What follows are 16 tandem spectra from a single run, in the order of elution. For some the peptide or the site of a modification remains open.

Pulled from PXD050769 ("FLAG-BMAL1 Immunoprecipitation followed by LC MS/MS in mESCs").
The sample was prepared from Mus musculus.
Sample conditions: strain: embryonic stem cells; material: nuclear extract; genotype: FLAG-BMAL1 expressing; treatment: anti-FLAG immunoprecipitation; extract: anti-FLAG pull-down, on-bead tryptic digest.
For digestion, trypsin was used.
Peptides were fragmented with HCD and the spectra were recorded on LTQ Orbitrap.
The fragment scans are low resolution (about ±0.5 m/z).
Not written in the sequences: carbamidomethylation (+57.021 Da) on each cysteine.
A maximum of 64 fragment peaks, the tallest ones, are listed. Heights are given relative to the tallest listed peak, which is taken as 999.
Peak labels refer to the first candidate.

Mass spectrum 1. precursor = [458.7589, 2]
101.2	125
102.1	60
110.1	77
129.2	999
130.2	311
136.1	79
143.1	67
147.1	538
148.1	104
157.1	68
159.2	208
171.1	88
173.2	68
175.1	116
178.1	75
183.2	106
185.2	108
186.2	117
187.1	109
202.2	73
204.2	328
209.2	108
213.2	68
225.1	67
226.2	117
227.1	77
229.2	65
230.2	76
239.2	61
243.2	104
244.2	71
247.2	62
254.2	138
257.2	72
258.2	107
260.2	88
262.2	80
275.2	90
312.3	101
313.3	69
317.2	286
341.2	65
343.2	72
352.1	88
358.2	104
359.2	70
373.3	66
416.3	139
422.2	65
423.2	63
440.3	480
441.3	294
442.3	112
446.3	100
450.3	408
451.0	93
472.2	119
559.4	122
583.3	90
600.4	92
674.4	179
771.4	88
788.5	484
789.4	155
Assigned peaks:
a1 101.2
y1-H2O 129.2
y1 147.1
y2-H2O 186.2
y2 204.2
b2-H2O 225.1
b2-NH3 226.2
b2 243.2
y3 317.2
b3-NH3 341.2
b3 358.2
y4 446.3
y5 559.4
b5-NH3 583.3
b5 600.4
y6 674.4
y7-NH3 771.4
y7 788.5
y7 isotope 789.4
Assignment: KNDLELGK (0.99)
Mass error: +0.8 ppm | Order not fixed by the main ion series: none

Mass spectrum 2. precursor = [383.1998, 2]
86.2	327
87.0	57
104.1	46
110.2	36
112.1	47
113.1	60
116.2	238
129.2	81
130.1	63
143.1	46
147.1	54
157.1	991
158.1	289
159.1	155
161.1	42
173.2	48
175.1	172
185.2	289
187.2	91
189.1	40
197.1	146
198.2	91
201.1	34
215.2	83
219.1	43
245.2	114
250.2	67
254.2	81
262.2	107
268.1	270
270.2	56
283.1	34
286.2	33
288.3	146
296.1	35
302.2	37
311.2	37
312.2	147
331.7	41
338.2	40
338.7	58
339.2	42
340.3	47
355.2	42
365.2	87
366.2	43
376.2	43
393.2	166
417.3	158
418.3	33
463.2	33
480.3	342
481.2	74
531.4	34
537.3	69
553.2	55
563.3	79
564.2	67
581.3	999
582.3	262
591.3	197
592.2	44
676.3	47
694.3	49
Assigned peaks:
immonium L/I 86.2
immonium M 104.1
a2 157.1
y1 175.1
b2 185.2
y2-NH3 245.2
y2 262.2
b3-H2O 268.1
b3 286.2
b4-H2O 355.2
y3-NH3 376.2
y3 393.2
y4 480.3
y4 isotope 481.2
y5 581.3
y5 isotope 582.3
b6 591.3
b6 isotope 592.2
y6-H2O 676.3
y6 694.3
Assignment: ALTSMSR (0.99)
Mass error: -0.0 ppm | From protein: Polymerase delta-interacting protein 3 (Poldip3, Q8BG81) | Order not fixed by the main ion series: none

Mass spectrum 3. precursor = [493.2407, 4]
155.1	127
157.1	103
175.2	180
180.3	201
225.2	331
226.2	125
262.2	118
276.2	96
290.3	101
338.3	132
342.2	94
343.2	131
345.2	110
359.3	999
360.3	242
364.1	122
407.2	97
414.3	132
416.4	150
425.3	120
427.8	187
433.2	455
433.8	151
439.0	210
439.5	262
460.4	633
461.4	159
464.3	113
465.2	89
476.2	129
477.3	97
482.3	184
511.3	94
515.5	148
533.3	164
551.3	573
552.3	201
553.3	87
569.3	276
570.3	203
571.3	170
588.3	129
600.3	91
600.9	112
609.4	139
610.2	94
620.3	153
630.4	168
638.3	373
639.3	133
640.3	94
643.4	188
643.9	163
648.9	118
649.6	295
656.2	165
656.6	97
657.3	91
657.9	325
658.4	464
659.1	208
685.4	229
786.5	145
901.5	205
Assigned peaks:
y1-H2O 157.1
y1 175.2
y3++ 180.3
b2 225.2
y2 262.2
b3 338.3
y3-NH3 342.2
y3 359.3
y3 isotope 360.3
b4-H2O 407.2
b4 425.3
y4 460.4
y4 isotope 461.4
b5-H2O 464.3
b5 482.3
y9++ 515.5
b6-H2O 551.3
b6-H2O isotope 552.3
b6 569.3
y5 588.3
y11++ 609.4
b7-H2O 638.3
b7-H2O isotope 639.3
b13++ 643.4
y12++ 657.9
y6 685.4
y7 786.5
y8 901.5
Assignment: HSLSGSSPGMKDTPQTPSR (0.99)
Mass error: +0.7 ppm | From protein: Serine/arginine repetitive matrix protein 2 (Srrm2, Q8BTI8) | Order not fixed by the main ion series: H1-S2, G9-M10

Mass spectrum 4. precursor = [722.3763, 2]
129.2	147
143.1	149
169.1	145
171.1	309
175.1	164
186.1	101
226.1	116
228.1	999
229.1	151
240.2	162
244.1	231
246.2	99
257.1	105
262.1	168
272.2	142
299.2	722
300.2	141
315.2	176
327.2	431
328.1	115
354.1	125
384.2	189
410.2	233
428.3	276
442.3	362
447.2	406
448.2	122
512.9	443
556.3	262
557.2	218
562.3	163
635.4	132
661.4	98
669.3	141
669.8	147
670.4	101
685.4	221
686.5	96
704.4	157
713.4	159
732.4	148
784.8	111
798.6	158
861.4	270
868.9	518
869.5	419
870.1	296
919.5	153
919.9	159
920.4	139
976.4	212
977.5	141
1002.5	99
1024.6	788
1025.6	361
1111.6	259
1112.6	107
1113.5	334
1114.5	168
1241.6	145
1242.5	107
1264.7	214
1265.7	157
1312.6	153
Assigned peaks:
b2 or y1 175.1
b3-H2O 244.1
b3 262.1
y2 272.2
b4-H2O 315.2
y4 442.3
y9++ 512.9
y10++ 556.3
y12++ or b13++ 635.4
y6 685.4
y6 isotope 686.5
precursor-H2O++ 713.4
y7 798.6
b9-H2O 869.5
b10 1002.5
y9 1024.6
y9 isotope 1025.6
y10 1111.6
y10 isotope 1112.6
Assignment: SSSASPELKDGLPR (0.99)
Mass error: +1.1 ppm | From protein: Serine/arginine repetitive matrix protein 2 (Srrm2, Q8BTI8) | Order not fixed by the main ion series: P6-E7, K9-D10, G11-L12, P13-R14

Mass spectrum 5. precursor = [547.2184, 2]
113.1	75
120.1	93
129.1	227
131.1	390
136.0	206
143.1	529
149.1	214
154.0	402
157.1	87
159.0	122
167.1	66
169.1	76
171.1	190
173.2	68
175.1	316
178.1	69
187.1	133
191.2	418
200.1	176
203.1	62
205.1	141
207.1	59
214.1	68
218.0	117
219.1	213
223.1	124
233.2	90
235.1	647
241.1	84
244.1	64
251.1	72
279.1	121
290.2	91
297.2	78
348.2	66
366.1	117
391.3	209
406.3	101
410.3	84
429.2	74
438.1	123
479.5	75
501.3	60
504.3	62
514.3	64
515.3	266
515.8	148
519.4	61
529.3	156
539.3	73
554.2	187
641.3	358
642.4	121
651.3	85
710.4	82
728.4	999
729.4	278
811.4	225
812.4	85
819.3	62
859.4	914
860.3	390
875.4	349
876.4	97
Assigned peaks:
immonium Y 136.0
y1-H2O 157.1
y1 175.1
a2 207.1
b2 235.1
y2 290.2
b3-H2O 348.2
b3 366.1
y3 391.3
y4 554.2
y5 641.3
y5 isotope 642.4
y6-H2O 710.4
y6 728.4
y6 isotope 729.4
y7 859.4
y7 isotope 860.3
Assignment: SM(+15.99)MSSYTDR (0.65); else SMM(+15.99)SSYTDR (0.35)
Localization is not certain.
From protein: Protein SON (Son, Q9QX47)

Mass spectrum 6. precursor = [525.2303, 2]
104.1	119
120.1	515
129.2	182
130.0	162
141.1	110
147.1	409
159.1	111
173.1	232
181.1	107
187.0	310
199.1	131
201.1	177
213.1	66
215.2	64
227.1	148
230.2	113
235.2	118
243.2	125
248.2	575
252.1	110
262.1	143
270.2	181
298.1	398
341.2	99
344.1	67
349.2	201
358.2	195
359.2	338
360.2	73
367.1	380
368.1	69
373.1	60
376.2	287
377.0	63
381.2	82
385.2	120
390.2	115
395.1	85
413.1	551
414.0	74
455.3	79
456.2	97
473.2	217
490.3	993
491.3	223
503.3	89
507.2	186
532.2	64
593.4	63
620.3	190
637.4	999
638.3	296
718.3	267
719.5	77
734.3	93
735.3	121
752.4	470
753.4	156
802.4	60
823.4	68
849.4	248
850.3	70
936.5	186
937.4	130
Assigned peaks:
immonium F 120.1
y1-H2O 129.2
y1 147.1
a2 199.1
b2 227.1
y2-H2O 230.2
y2 248.2
a3 270.2
b3 298.1
y3-H2O 358.2
y3-NH3 359.2
y3-NH3 isotope 360.2
y3 376.2
y6++ 377.0
a4 385.2
b4-H2O 395.1
b4 413.1
b4 isotope 414.0
y4-NH3 473.2
y4 490.3
y4 isotope 491.3
a5 532.2
y5-NH3 620.3
y5 637.4
y5 isotope 638.3
y6 752.4
y6 isotope 753.4
b7 802.4
y7 823.4
Assignment: (-17.03)-QDADFNQTK (0.99)
Mass error: -0.1 ppm | From protein: BCLAF1 and THRAP3 family member 3 (Bclaf3, A2AG58) | Order not fixed by the main ion series: Q1-D2

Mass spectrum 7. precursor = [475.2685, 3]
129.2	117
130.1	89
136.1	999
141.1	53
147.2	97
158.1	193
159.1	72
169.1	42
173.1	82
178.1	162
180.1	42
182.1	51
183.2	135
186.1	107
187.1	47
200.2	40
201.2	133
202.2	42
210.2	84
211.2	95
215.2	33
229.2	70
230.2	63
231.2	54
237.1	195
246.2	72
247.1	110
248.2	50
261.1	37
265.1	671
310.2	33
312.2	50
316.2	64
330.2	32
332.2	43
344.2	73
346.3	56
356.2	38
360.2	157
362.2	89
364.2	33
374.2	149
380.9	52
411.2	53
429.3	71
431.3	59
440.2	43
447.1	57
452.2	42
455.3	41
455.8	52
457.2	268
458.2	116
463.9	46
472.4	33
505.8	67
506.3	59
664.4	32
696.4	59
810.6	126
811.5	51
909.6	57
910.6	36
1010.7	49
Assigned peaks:
y1-H2O 129.2
y1 147.2
a2 158.1
b2-NH3 169.1
b2 186.1
y2-NH3 229.2
y4++ 237.1
y2 246.2
y7-H2O+++ 265.1
y4 472.4
y9++ 505.8
y6 696.4
y7 810.6
y7 isotope 811.5
y8 909.6
y8 isotope 910.6
y9 1010.7
Assignment: NADLTVNSHLIVK (0.99)
Mass error: +0.4 ppm | From protein: Protein SON (Son, Q9QX47) | Order not fixed by the main ion series: N1-A2, D3-L4, S8-H9

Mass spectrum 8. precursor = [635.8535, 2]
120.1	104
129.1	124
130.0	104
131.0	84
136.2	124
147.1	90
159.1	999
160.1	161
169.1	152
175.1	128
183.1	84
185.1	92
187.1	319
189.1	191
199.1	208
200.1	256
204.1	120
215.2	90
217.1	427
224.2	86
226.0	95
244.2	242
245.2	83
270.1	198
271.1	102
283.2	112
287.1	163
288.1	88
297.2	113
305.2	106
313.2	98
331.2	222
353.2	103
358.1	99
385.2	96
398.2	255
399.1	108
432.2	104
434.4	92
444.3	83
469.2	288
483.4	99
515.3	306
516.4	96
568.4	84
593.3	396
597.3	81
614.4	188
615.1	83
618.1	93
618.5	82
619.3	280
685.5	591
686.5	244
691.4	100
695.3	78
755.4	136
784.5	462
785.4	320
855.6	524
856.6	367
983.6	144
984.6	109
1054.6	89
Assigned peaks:
y1-H2O 129.1
y1 147.1
a2 189.1
b2-H2O 199.1
b2 217.1
y2 244.2
b3-H2O 270.1
b3 288.1
y3-H2O 313.2
y3 331.2
b4-H2O 398.2
y4 444.3
b5-H2O 469.2
y5 515.3
y5 isotope 516.4
y6 614.4
y7 685.5
y7 isotope 686.5
y8 784.5
y9 855.6
y9 isotope 856.6
y10 983.6
y10 isotope 984.6
y11 1054.6
Assignment: ESAQAVAVALSPK (0.99)
Mass error: -0.3 ppm | From protein: Protein SON (Son, Q9QX47) | Order not fixed by the main ion series: E1-S2

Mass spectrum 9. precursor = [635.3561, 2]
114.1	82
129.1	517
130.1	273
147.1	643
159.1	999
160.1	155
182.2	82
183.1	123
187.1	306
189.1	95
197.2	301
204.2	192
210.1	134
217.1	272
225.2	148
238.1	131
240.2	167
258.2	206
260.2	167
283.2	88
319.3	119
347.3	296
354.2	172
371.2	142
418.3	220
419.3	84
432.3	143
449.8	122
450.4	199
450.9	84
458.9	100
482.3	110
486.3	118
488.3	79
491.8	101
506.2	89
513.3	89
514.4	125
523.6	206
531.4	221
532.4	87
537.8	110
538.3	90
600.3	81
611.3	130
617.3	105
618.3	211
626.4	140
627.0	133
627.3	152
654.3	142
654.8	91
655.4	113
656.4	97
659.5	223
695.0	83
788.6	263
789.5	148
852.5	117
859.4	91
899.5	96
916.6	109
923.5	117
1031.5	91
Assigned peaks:
y1-H2O 129.1
y1 147.1
a2 197.2
b2 225.2
y2 260.2
y3 347.3
b3 354.2
y4 418.3
y4 isotope 419.3
y8++ 458.9
b4 482.3
y5-NH3 or y9-H2O++ 514.4
y5 531.4
y5 isotope 532.4
b5 611.3
precursor-H2O++ 626.4
y6 659.5
y7 788.6
y7 isotope 789.5
b7 852.5
y8 916.6
b8 923.5
Assignment: (-17.03)-QIEQEKLASLK (0.99)
Mass error: +0.0 ppm | From protein: Serine/arginine repetitive matrix protein 1 (Srrm1, Q52KI8) | Order not fixed by the main ion series: Q1-I2

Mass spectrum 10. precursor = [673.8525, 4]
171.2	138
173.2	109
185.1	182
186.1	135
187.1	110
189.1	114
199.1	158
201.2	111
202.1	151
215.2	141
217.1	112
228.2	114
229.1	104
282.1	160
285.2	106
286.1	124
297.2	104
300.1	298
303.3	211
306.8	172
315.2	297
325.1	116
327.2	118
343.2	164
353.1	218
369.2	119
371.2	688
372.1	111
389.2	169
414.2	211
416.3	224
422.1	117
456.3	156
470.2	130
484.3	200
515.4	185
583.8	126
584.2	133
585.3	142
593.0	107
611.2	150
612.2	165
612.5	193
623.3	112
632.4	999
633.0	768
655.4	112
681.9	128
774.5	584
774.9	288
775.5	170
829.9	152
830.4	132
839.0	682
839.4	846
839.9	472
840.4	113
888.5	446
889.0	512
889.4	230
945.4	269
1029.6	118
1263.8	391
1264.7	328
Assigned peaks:
a2 189.1
b2-H2O 199.1
y2-NH3 215.2
b2 217.1
y3-H2O 285.2
y3-NH3 286.1
b3-H2O 300.1
y3 303.3
y6++ 306.8
b4-H2O or y7++ 371.2
b4 389.2
b5-H2O 484.3
y5 515.4
y6 612.5
y12++ 632.4
y13++ 681.9
y15++ 774.5
y16++ 839.4
y17++ 888.5
y18++ 945.4
y10 1029.6
y12 1263.8
y12 isotope 1264.7
Assignment: ESTALTSNLVEGQVPHDSSKPLVAGR (0.99)
Mass error: -0.7 ppm | From protein: Probable helicase senataxin (Setx, A2AKX3) | Order not fixed by the main ion series: E1-S2, T3-A4, L5-N8, G12-Q13, P15-H16, D17-K20, L22-V23, A24-R26

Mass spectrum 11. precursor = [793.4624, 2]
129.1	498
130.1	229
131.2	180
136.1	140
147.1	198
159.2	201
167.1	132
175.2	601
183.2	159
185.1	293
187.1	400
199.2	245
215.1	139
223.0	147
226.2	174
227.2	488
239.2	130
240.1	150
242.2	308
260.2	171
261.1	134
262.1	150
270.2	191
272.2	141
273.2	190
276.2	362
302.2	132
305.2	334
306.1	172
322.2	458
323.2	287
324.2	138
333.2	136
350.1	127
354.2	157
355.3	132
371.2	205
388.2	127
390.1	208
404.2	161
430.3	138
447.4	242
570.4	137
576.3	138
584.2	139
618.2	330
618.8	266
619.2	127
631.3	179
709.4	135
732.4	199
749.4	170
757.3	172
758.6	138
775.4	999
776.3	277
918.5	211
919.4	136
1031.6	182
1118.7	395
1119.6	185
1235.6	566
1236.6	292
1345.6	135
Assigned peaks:
y1-H2O 129.1
y1 147.1
a2 199.2
b2 227.2
b3-H2O 322.2
y3 404.2
y5 631.3
y6 732.4
y8 918.5
y8 isotope 919.4
y9 1031.6
y10 1118.7
y10 isotope 1119.6
Assignment: LLLQSIGETNIEKK (0.90)
Mass error: +1.0 ppm | From protein: Zinc finger CCHC domain-containing protein 10 (Zcchc10, Q9CX48) | Order not fixed by the main ion series: L3-Q4, G7-E8, N10-I11, E12-K13

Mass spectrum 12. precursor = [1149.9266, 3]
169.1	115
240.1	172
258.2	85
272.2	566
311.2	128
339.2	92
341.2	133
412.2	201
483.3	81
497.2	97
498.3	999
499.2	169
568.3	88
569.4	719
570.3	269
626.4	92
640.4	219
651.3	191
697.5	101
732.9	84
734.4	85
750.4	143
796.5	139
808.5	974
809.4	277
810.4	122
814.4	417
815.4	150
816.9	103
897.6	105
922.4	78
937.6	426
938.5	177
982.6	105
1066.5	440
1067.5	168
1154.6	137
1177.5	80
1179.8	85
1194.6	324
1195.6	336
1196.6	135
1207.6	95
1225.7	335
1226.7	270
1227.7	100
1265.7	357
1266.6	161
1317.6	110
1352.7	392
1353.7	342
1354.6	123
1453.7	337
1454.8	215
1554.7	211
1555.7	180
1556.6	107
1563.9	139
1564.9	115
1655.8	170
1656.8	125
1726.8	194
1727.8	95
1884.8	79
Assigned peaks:
b2-H2O 240.1
b2 258.2
y2 272.2
b3-H2O 311.2
y4 498.3
y4 isotope 499.2
y5 569.4
y5 isotope 570.3
y6 640.4
b15++ 697.5
b16++ 732.9
b8-H2O 796.5
y8 808.5
y8 isotope 809.4
b8 814.4
b8 isotope 815.4
b18-H2O++ 816.9
y9 937.6
y9 isotope 938.5
b10 982.6
y10 1066.5
y10 isotope 1067.5
b12 1154.6
y11 1194.6
b13 1225.7
b13 isotope 1226.7
y12 1265.7
y12 isotope 1266.6
y28++ 1317.6
y13 1352.7
y13 isotope 1353.7
y14 1453.7
y14 isotope 1454.8
y15 1554.7
y15 isotope 1555.7
b17 1563.9
b17 isotope 1564.9
y16 1655.8
y16 isotope 1656.8
y17 1726.8
y17 isotope 1727.8
y19 1884.8
Assignment: EKAVTIATPATAAPAAVSAATTTSAQEEPAAAPEPR (0.99)
Mass error: +1.5 ppm | From protein: Serine/arginine repetitive matrix protein 1 (Srrm1, Q52KI8) | Order not fixed by the main ion series: E1-K2, A3-T8, P9-A10, T11-A12, P14-A15, S18-A19, P29-A30, P33-E34, P35-R36

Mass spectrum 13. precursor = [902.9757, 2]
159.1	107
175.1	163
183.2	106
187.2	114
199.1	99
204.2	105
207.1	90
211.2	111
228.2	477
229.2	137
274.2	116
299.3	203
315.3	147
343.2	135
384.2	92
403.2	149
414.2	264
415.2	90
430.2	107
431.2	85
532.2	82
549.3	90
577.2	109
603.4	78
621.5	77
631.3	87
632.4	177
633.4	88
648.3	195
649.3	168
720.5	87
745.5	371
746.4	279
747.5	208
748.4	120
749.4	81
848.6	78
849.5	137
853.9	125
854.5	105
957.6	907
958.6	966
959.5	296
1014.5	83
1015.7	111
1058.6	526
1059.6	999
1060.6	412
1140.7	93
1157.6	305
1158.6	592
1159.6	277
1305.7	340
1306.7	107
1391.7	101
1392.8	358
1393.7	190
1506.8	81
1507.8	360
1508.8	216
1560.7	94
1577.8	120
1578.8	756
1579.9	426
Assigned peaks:
y1 175.1
b2-NH3 211.2
b2 228.2
b3 299.3
b4 414.2
b4 isotope 415.2
b6-NH3 631.3
y5 632.4
y5 isotope 633.4
b6 648.3
y6 745.5
b7 747.5
b7 isotope 748.4
b8 848.6
y8 957.6
y9 1058.6
y10-NH3 1140.7
y10 1157.6
y12 1391.7
y13 1506.8
y14 1577.8
Assignment: VKADSFVTPDITLNER (0.99)
Mass error: +0.1 ppm | From protein: BCLAF1 and THRAP3 family member 3 (Bclaf3, A2AG58) | Order not fixed by the main ion series: V1-K2, S5-F6, P9-D10, T12-E15

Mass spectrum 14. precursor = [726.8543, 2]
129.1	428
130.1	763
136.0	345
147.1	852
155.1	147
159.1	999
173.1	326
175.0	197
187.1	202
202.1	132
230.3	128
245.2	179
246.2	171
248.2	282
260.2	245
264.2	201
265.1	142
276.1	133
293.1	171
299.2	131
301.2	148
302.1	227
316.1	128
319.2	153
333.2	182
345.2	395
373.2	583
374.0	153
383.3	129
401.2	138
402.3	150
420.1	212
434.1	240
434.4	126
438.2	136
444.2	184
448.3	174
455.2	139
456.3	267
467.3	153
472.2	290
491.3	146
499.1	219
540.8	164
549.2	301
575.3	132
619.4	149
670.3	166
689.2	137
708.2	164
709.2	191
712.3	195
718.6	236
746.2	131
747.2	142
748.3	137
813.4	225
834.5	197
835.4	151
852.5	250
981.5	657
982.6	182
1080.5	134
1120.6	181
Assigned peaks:
y1-H2O 129.1
y1-NH3 130.1
y1 147.1
y2 246.2
y3 333.2
a3 345.2
b3 373.2
a4 444.2
y4 448.3
b4-NH3 455.2
b4 472.2
y8++ 491.3
y9++ 540.8
b5 619.4
y7 834.5
y8 981.5
y8 isotope 982.6
y9 1080.5
b9 1120.6
Assignment: (-17.03)-QNFVFKEEDSVK (0.99)
Mass error: +0.5 ppm | From protein: Zinc finger and BTB domain-containing protein 24 (Zbtb24, Q80X44) | Order not fixed by the main ion series: Q1-F3, K6-E8

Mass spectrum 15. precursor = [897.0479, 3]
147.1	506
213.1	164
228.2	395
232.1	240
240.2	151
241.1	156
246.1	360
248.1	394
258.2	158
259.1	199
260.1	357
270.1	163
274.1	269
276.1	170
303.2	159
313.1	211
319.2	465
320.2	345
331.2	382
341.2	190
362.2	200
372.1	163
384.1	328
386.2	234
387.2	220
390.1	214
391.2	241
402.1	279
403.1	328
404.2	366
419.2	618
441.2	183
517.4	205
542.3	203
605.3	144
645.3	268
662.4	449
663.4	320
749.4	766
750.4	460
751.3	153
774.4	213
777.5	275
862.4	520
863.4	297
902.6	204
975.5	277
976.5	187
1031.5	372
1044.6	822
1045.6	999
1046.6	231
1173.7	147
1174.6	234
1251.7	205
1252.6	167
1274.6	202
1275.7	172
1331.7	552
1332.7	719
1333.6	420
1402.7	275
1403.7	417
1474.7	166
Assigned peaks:
y1 147.1
a2 246.1
y2-H2O 258.2
b2 274.1
y2 276.1
y3-H2O 386.2
b3 403.1
y3 404.2
y4 517.4
y5 or b5 645.3
b6 774.4
y7 902.6
y8 1031.5
y10 1251.7
y10 isotope 1252.6
Assignment: CLELEEMM(+15.99)EEQGYEEQQIQEK (0.50); else CLELEEM(+15.99)MEEQGYEEQQIQEK (0.50)
Localization is not certain.
From protein: Serine/arginine repetitive matrix protein 2 (Srrm2, Q8BTI8)

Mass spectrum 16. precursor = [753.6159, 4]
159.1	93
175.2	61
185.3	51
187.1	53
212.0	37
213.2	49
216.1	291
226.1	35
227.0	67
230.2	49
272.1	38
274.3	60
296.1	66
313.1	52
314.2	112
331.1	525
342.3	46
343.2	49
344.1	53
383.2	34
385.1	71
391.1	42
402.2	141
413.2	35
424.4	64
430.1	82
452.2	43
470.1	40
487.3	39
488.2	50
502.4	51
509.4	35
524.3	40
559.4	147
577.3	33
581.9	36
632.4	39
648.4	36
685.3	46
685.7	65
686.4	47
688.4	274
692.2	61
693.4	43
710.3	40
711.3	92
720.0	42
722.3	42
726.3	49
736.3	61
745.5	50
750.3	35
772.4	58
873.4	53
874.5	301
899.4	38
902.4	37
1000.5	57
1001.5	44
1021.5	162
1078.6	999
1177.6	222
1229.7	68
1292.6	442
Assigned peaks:
immonium W 159.1
y2-H2O 216.1
b3 296.1
y3-H2O 344.1
b4 424.4
b12++ 648.4
y6 685.3
b6 711.3
y7 772.4
y9 1000.5
y9 isotope 1001.5
y11 1229.7
Assignment: GHTQTWPDTSSPEVMQTQVESPLLQSK (0.90)
Mass error: +0.1 ppm | From protein: Serine/arginine repetitive matrix protein 2 (Srrm2, Q8BTI8) | Order not fixed by the main ion series: G1-T3, T5-W6, P7-P12, E13-Q16, T17-Q18, V19-E20, P22-K27